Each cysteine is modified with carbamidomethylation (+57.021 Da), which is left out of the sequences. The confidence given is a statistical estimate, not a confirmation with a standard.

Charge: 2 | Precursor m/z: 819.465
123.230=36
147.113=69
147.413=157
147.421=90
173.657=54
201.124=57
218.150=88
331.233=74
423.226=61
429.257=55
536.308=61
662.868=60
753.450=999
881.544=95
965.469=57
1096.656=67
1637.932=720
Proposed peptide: LSLNNSQKPPVELAK, confident
Calculated monoisotopic mass: 1636.9148 Da
Intensity explained: 84%
Measured neutral mass: 1636.915 Da
Fragment ions: 753.450 y7, 1637.932 precursor, 881.544 y8, 218.150 y2, 331.233 y3, 147.113 y1, 1096.656 y10, 423.226 int(PPVE), 536.308 int(PPVEL), 662.868 y12 2+, 201.124 b2

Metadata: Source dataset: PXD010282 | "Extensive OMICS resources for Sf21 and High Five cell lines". The study covers Spodoptera frugiperda and Trichoplusia ni. Recorded for this sample: strain: High Five; material: cells; extract: tryptic peptides, high pH reversed-phase prefractionated; method: MaxQuant Andromeda peak list, HCD FTMS. Proteins were cut into peptides with trypsin. Charge deconvolution was applied to those fragments whose charge was readable.